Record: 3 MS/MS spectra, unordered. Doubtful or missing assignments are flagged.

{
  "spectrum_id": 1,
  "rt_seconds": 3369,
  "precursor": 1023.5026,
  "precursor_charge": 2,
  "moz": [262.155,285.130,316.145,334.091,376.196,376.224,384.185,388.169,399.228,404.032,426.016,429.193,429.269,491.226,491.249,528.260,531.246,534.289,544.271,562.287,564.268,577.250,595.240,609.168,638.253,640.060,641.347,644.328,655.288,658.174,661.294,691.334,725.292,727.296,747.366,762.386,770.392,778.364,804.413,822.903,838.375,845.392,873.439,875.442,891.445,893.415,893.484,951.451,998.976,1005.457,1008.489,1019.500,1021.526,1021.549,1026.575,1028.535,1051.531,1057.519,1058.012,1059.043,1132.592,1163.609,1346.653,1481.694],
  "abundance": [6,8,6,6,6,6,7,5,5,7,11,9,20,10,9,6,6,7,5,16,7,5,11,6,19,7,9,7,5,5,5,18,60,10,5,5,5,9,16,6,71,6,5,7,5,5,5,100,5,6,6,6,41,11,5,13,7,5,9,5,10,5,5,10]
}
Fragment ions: {"y2": 262.155, "y3": 376.196, "y4": 491.226, "y5": 638.253, "y6": 725.292, "y7": 838.375, "y8": 951.451, "y13": 1481.694, "y6-64": 661.294}
Best match: IHQSVTDTNVILSM[Oxidation]DNSR
Estimated probability: 75%
Could also be: other - 25%

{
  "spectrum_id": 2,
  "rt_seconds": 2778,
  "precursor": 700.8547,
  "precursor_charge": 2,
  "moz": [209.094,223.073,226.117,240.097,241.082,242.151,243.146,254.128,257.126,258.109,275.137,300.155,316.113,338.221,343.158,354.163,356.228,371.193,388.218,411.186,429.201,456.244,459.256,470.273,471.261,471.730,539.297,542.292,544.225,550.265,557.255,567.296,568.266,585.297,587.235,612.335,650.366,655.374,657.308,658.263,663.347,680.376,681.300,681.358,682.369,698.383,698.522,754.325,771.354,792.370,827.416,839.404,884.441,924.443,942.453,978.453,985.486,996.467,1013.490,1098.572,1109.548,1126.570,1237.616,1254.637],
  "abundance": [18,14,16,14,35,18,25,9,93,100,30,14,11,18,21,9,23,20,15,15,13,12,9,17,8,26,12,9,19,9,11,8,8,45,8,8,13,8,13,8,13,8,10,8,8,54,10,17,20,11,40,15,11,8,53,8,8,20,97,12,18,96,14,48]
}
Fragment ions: {"y2": 275.137, "y3": 388.218, "y4": 459.256, "b2": 243.146, "b3": 356.228, "b4": 470.273, "b5": 585.297, "b6": 698.383, "b7": 827.416, "b8": 942.453, "b8(2+)": 471.730, "b9": 1013.490, "b10": 1126.570, "b11": 1254.637, "y2-18": 257.126, "y2-17": 258.109, "y3-17": 371.193, "y5-17": 557.255, "b2-17": 226.117, "b3-18": 338.221, "b5-18": 567.296, "b5-17": 568.266, "b6-18": 680.376, "b6-17": 681.358, "b8-18": 924.443, "b9-17": 996.467, "b10-17": 1109.548, "b11-17": 1237.616, "a10": 1098.572, "internal LQ": 242.151, "internal DAL": 300.155, "internal EDA": 316.113, "internal LEDA": 429.201, "internal LNDL": 456.244}
Best match: NKLNDLEDALQQ
Estimated probability: 99%
Modifications: none | Precursor error: +0.4 ppm | Cleavages seen: 10 of 11 | Termini: one end was not made by the enzyme | Order not fixed by the main ion series: N1-K2

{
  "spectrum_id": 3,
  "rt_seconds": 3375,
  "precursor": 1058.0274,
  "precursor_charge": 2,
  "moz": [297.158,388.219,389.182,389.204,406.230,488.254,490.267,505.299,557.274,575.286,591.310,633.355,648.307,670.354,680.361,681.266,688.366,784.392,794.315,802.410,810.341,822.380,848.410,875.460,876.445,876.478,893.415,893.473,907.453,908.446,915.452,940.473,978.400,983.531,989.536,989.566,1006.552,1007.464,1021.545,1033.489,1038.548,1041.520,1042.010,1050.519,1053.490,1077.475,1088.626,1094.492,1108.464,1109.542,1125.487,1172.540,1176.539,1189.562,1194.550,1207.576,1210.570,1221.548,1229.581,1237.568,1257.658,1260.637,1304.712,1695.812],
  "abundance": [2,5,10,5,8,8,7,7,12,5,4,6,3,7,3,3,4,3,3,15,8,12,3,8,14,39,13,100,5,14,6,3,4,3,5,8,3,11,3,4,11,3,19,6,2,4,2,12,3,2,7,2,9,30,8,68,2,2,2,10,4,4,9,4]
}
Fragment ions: {"y6": 680.361, "y8": 876.478, "y9": 989.566, "y10": 1088.626, "y12": 1304.712, "b7": 810.341, "b10": 1125.487, "b10-17": 1108.464, "b11-17": 1221.548}
Best match: SAM[Oxidation]YNQVSEVIPVTGFEVK with an M+1 precursor
Estimated probability: 75%
Could also be: other - 25%

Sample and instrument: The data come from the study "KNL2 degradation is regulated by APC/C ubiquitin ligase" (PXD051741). Source organism: Arabidopsis thaliana. The digesting enzyme was trypsin. Run on maXis.